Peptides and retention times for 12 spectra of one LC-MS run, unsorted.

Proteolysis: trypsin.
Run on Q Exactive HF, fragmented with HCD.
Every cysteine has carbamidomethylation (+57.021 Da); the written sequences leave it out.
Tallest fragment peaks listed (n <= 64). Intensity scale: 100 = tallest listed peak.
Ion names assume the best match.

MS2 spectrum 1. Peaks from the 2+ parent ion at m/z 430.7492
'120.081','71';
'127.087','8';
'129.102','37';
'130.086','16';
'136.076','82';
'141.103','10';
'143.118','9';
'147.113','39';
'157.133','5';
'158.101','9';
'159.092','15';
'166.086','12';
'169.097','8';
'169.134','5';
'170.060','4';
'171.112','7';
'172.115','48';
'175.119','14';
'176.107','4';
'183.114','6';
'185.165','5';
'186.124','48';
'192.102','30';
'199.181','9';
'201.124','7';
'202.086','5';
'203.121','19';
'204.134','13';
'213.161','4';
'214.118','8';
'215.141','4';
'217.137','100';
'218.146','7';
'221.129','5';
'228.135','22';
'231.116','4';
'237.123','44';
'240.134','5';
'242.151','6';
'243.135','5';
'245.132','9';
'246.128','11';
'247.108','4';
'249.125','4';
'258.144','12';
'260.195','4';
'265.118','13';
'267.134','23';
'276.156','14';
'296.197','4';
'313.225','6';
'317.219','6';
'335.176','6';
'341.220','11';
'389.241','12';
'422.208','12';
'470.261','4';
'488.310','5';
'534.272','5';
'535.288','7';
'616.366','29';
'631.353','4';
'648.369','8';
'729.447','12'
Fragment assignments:
147.11 y1
276.16 y2
389.24 y3
488.31 y4
616.37 y6
729.45 y7
245.13 b2
129.10 y1-H2O
130.09 y1-NH3
258.14 y2-H2O
217.14 a2
228.14 int(GAV)
242.15 int(LGA)
341.22 int(LGAV)
Proposed sequence: MLGAVLEK - 99%
Retention time: 24.4 min

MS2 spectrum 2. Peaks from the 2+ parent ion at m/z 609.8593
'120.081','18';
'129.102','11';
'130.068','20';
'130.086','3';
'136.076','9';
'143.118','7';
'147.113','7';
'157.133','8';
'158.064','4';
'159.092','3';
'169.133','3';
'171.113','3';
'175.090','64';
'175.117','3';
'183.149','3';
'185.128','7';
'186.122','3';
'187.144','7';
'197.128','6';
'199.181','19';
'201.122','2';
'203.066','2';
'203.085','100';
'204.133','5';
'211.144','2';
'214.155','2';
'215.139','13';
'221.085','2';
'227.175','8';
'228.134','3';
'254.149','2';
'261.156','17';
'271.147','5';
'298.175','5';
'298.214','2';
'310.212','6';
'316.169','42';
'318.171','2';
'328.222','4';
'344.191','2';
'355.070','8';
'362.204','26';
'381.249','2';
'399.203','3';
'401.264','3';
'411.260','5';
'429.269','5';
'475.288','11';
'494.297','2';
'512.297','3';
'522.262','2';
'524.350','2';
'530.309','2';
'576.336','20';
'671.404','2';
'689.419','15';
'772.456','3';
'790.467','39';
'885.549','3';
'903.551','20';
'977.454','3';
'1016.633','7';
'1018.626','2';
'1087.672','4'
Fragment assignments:
147.11 y1
204.13 y2
261.16 y3
362.20 y4
475.29 y5
576.34 y6
689.42 y7
790.47 y8
903.55 y9
1016.63 y10
1087.67 y11
203.09 b2
316.17 b3
129.10 y1-H2O
130.09 y1-NH3
186.12 y2-H2O
344.19 y4-H2O
671.40 y7-H2O
772.46 y8-H2O
885.55 y9-H2O
175.09 a2
157.13 int(AL-CO)
185.13 int(AL)
187.14 int(LT-CO)
197.13 int(LT-H2O)
199.18 int(LL-CO)
215.14 int(LT)
227.18 int(LL)
298.21 int(ALL)
310.21 int(LLT-H2O)
328.22 int(LLT)
429.27 int(LTLT)
Proposed sequence: MALLTLTLTGGK - 99%
Retention time: 39.5 min

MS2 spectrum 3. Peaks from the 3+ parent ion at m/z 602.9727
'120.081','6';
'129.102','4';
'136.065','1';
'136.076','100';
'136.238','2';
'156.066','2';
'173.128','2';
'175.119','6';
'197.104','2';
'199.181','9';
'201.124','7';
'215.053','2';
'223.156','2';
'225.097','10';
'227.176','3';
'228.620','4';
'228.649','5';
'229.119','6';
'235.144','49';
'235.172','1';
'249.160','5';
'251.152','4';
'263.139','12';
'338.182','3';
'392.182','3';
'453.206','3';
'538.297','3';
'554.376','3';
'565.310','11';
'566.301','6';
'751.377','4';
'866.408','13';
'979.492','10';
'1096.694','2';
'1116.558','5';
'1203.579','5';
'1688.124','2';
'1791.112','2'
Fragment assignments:
175.12 y1
565.31 y4
751.38 y6
866.41 y7
979.49 y8
1116.56 y9
1203.58 y10
263.14 b2
235.14 a2
173.13 int(LS-CO)
197.10 int(SH-CO)
201.12 int(LS)
223.16 int(HI-CO)
225.10 int(SH)
229.12 int(LD)
251.15 int(HI)
338.18 int(LSH)
392.18 int(YLD)
136.08 immonium Y
Proposed sequence: VYLDLSHIDADYLNR - 99%
Retention time: 36.5 min

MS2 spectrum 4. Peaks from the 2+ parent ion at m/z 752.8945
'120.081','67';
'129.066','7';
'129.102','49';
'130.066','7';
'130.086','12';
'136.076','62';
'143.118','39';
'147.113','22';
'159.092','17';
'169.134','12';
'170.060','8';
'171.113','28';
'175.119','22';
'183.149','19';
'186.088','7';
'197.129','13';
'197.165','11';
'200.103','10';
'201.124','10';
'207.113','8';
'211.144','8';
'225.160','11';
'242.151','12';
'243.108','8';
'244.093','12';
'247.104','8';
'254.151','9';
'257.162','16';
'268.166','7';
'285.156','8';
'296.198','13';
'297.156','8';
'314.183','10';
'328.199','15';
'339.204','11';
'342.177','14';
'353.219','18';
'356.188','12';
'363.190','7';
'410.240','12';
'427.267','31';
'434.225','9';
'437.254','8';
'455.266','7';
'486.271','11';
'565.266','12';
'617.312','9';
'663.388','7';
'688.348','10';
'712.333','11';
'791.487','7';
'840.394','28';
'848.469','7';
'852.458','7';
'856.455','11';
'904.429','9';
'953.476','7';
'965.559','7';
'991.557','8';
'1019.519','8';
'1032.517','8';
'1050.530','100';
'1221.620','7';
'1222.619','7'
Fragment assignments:
147.11 y1
363.19 y3
434.23 y4
565.27 y5
712.33 y6
840.39 y8
953.48 y9
1050.53 y10
171.11 b2
242.15 b3
455.27 b6
129.10 y1-H2O
130.09 y1-NH3
1032.52 y10-H2O
437.25 b6-H2O
143.12 a2
427.27 a6
186.09 int(AGG)
254.15 int(GVP)
268.17 int(PIG)
285.16 int(AGGV)
339.20 int(PIGA)
486.27 int(PIGAF)
617.31 int(PIGAFM)
120.08 immonium F
Proposed sequence: GLAGGVPIGAFMATDK - 99%
Retention time: 37.2 min

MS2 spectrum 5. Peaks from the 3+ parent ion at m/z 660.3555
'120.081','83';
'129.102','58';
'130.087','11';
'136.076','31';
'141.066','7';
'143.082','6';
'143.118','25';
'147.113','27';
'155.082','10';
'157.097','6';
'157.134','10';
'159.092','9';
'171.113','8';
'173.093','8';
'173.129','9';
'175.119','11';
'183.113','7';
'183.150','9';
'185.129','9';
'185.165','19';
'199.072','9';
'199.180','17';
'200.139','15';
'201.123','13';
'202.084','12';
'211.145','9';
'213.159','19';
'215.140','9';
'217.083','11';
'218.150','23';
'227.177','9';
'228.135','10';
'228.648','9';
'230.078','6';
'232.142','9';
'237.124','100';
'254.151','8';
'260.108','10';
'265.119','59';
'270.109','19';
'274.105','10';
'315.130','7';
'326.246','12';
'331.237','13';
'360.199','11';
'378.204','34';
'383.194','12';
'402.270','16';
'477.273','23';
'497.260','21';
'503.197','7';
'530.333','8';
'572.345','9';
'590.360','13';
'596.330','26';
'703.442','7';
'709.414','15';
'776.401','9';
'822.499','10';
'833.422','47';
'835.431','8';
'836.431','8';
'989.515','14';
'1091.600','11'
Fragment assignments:
147.11 y1
218.15 y2
331.24 y3
402.27 y4
530.33 y5
776.40 y7
833.42 y8
989.52 y10
265.12 b2
378.20 b3
477.27 b4
590.36 b5
703.44 b6
129.10 y1-H2O
130.09 y1-NH3
200.14 y2-H2O
201.12 y2-NH3
360.20 b3-H2O
572.35 b5-H2O
237.12 a2
157.10 int(GV)
157.13 int(LA-CO)
185.13 int(LA)
185.17 int(LV-CO)
199.07 int(SE-H2O)
199.18 int(IL-CO)
213.16 int(LV)
217.08 int(SE)
227.18 int(IL)
260.11 int(MQ)
274.11 int(SEG)
326.25 int(LVI)
136.08 immonium Y
Proposed sequence: TYLVILASEGVGDMQALAK - 99%
Retention time: 45.8 min

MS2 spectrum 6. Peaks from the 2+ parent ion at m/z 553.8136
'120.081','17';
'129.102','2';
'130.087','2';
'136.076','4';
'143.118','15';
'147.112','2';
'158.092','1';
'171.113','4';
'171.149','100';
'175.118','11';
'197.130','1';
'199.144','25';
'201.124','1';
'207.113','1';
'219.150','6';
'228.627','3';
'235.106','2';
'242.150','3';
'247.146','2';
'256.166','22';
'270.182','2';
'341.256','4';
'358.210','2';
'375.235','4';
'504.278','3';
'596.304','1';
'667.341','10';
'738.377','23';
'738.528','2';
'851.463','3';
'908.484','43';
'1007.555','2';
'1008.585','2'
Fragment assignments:
175.12 y1
375.24 y3
504.28 y4
667.34 y5
738.38 y6
851.46 y7
908.48 y8
1007.56 y9
199.14 b2
256.17 b3
158.09 y1-NH3
358.21 y3-NH3
171.15 a2
143.12 int(GI-CO)
171.11 int(GI)
201.12 int(TV)
207.11 int(AY-CO)
235.11 int(AY)
242.15 int(GIA)
270.18 int(VGI)
136.08 immonium Y
Proposed sequence: VVGIAYETVR - 99%
Retention time: 24.7 min

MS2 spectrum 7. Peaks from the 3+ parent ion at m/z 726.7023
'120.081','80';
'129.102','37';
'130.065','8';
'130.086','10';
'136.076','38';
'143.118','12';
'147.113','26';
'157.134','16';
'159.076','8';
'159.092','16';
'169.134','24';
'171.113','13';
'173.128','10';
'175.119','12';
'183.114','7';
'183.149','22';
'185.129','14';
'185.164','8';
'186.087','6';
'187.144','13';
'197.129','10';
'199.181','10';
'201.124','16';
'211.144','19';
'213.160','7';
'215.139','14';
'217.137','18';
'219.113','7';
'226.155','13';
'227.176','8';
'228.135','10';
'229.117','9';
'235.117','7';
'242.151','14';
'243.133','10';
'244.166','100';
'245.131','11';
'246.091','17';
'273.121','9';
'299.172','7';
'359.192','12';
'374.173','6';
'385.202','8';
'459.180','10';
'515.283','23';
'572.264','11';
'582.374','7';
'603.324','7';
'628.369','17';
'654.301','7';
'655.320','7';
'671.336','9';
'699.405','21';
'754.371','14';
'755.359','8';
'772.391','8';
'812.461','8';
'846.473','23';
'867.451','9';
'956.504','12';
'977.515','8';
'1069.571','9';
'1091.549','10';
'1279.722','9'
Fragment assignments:
147.11 y1
244.17 y2
359.19 y3
515.28 y5
628.37 y6
699.41 y7
846.47 y8
977.52 y9
1091.55 y10
159.08 b2
273.12 b3
459.18 b5
572.26 b6
671.34 b7
772.39 b8
956.50 b10
129.10 y1-H2O
130.09 y1-NH3
226.16 y2-H2O
654.30 b7-NH3
755.36 b8-NH3
867.45 b9-H2O
143.12 int(LG-CO)
157.13 int(IA-CO)
171.11 int(LG)
173.13 int(VT-CO)
183.11 int(VT-H2O)
185.13 int(IA)
185.16 int(IV-CO)
186.09 int(NA)
187.14 int(TI-CO)
197.13 int(TI-H2O)
201.12 int(VT)
213.16 int(IV)
215.14 int(TI)
219.11 int(FA)
229.12 int(DI)
242.15 int(ALG)
246.09 int(MN)
120.08 immonium F
Proposed sequence: TGNADIVTIAMNMFALGVDPK - 99%
Retention time: 52.3 min

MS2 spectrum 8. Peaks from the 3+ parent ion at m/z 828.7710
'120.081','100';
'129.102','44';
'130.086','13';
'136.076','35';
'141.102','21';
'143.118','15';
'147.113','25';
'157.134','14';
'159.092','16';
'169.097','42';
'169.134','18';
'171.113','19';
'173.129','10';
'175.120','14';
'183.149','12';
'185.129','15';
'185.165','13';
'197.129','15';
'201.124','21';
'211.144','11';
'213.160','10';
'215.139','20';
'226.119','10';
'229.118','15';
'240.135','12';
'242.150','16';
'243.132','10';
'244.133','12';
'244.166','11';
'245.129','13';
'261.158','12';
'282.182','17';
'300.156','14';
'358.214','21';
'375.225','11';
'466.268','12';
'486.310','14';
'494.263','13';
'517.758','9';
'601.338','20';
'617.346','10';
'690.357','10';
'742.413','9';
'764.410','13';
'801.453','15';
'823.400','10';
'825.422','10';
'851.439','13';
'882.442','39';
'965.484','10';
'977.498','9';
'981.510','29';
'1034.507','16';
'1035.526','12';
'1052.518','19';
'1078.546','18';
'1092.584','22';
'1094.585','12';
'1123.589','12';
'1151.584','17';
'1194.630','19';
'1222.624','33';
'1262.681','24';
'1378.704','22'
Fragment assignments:
147.11 y1
825.42 y7
882.44 y8
981.51 y9
1094.59 y10
1262.68 y12
617.35 b5
764.41 b6
851.44 b7
965.48 b8
1052.52 b9
1151.58 b10
1222.62 b11
129.10 y1-H2O
130.09 y1-NH3
1034.51 b9-H2O
517.76 b9-H2O^2+
1123.59 a10
1194.63 a11
240.14 int(APA)
282.18 int(PAI)
120.08 immonium F
136.08 immonium Y
Proposed sequence: SRPYLFSNSVAPAIVGASLEMFK - 99%
Retention time: 46.8 min

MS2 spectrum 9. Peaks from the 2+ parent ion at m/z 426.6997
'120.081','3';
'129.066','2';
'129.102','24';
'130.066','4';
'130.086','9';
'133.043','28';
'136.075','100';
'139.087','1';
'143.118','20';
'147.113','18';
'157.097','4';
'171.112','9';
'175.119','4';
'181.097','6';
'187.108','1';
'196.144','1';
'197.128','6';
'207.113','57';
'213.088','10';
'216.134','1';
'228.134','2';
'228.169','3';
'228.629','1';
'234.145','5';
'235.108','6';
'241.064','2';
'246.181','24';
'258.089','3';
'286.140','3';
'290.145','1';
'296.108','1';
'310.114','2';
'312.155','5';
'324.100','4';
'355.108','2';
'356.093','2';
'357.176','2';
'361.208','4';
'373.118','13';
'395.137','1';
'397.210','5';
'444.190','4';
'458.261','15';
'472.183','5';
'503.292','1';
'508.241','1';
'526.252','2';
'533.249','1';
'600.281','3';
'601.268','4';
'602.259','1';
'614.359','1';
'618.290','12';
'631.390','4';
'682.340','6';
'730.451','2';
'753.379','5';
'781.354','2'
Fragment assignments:
147.11 y1
246.18 y2
361.21 y3
458.26 y4
618.29 y5
781.35 y6
235.11 b2
395.14 b3
129.10 y1-H2O
130.09 y1-NH3
228.17 y2-H2O
600.28 y5-H2O
601.27 y5-NH3
207.11 a2
213.09 int(PD)
258.09 int(CP)
296.11 int(YC-CO)
312.16 int(PDV)
324.10 int(YC)
373.12 int(CPD)
472.18 int(CPDV)
133.04 immonium C(cam)
136.08 immonium Y
Proposed sequence: AYCPDVK - 99%
Retention time: 14.0 min

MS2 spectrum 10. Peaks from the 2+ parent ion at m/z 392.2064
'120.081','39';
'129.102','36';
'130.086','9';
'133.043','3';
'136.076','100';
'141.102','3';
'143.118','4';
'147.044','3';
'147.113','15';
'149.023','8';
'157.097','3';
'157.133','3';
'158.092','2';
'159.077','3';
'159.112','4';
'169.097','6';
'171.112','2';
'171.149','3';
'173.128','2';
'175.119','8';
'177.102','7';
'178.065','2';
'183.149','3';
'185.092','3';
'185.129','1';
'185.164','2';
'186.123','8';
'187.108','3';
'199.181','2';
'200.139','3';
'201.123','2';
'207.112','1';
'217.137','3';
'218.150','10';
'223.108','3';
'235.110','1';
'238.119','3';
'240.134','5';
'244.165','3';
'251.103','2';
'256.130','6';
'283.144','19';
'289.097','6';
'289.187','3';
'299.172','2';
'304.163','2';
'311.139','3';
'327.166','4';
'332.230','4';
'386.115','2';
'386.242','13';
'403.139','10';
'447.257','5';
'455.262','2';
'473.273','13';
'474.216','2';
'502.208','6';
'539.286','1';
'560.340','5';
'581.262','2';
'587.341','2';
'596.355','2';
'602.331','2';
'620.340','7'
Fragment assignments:
147.11 y1
218.15 y2
289.19 y3
386.24 y4
473.27 y5
620.34 y6
311.14 b2
129.10 y1-H2O
130.09 y1-NH3
200.14 y2-H2O
201.12 y2-NH3
455.26 y5-H2O
602.33 y6-H2O
283.14 a2
141.10 int(PA-CO)
157.10 int(SP-CO)
169.10 int(PA)
185.09 int(SP)
207.11 int(FS-CO)
235.11 int(FS)
238.12 int(SPA-H2O)
240.13 int(PAA)
256.13 int(SPA)
327.17 int(SPAA)
120.08 immonium F
136.08 immonium Y
Proposed sequence: YFSPAAK - 99%
Retention time: 16.0 min

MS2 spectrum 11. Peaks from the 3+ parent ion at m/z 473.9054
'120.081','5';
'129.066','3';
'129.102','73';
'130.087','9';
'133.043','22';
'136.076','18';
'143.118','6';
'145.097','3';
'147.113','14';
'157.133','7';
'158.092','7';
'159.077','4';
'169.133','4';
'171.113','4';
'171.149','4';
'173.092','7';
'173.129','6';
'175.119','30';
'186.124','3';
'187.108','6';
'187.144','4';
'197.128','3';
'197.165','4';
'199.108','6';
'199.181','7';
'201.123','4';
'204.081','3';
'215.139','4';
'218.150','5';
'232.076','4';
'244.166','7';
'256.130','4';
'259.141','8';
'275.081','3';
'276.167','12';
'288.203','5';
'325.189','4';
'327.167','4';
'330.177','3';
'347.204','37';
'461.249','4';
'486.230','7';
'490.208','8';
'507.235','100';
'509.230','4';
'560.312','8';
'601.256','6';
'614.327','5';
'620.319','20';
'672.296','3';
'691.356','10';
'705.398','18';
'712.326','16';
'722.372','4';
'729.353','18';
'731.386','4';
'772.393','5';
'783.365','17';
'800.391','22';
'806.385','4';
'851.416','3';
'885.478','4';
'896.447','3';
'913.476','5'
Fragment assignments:
175.12 y1
276.17 y2
347.20 y3
507.24 y4
620.32 y5
691.36 y6
806.39 y7
614.33 b5
729.35 b6
800.39 b7
913.48 b8
158.09 y1-NH3
259.14 y2-NH3
330.18 y3-NH3
490.21 y4-NH3
712.33 b6-NH3
783.37 b7-NH3
896.45 b8-NH3
772.39 a7
885.48 a8
145.10 int(AT-CO)
173.09 int(AT)
204.08 int(CA-CO)
232.08 int(CA)
486.23 int(DRVD)
133.04 immonium C(cam)
Proposed sequence: KDRVDDALCATR - 99%
Retention time: 14.8 min

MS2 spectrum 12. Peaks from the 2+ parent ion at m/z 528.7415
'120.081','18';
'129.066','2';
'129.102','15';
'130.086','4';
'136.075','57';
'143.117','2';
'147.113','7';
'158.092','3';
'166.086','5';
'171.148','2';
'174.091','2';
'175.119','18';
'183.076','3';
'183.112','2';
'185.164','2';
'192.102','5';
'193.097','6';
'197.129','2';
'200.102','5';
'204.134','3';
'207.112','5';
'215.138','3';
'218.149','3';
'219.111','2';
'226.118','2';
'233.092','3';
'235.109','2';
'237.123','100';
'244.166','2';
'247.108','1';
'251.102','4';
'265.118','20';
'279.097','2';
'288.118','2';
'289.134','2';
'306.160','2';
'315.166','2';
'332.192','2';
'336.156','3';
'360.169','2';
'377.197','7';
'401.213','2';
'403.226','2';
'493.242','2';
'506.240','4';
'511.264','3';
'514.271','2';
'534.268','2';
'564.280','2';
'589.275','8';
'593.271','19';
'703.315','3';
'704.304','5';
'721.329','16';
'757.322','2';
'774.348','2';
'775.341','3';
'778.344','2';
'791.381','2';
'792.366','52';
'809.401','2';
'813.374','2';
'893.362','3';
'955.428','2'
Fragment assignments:
175.12 y1
306.16 y2
377.20 y3
506.24 y4
593.27 y5
721.33 y6
792.37 y7
955.43 y8
265.12 b2
336.16 b3
158.09 y1-NH3
289.13 y2-NH3
360.17 y3-NH3
703.32 y6-H2O
704.30 y6-NH3
775.34 y7-NH3
247.11 b2-H2O
237.12 a2
200.10 int(AQ)
207.11 int(YA-CO)
235.11 int(YA)
288.12 int(SEA)
136.08 immonium Y
Proposed sequence: TYAQSEAMR - 99%
Retention time: 13.7 min